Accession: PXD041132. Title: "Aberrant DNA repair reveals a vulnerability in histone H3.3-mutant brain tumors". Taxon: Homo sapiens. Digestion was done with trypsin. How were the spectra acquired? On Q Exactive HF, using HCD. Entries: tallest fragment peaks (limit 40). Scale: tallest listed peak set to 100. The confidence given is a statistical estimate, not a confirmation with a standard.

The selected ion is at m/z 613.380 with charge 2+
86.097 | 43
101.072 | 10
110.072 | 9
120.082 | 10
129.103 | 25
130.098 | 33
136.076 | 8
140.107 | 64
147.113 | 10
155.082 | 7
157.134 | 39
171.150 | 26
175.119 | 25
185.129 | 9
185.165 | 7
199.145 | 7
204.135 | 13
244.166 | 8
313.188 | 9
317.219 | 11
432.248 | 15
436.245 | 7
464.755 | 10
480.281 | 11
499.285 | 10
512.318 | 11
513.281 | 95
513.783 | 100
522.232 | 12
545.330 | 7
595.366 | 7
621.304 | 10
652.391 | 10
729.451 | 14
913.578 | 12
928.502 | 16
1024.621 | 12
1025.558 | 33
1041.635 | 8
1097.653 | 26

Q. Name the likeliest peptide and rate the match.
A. AIQK[Propionyl]K[Propionyl]IDLGK
Match confidence: 0.90
Close rivals: none close

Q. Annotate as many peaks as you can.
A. 147.113 [y1] | 204.135 [y2] | 317.219 [y3] | 432.248 [y4] | 545.330 [y5] | 729.451 [y6] | 913.578 [y7] | 1041.635 [y8] | 185.129 [b2] | 313.188 [b3] | 129.103 [y1-H2O] | 512.318 [y8-H2O^2] | 480.281 [b4-NH3] | 157.134 [a2] | 86.097 [imm(L/I)] | 101.072 [imm(Q)]

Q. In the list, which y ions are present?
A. y1, y2, y3, y4, y5, y6, y7 and y8.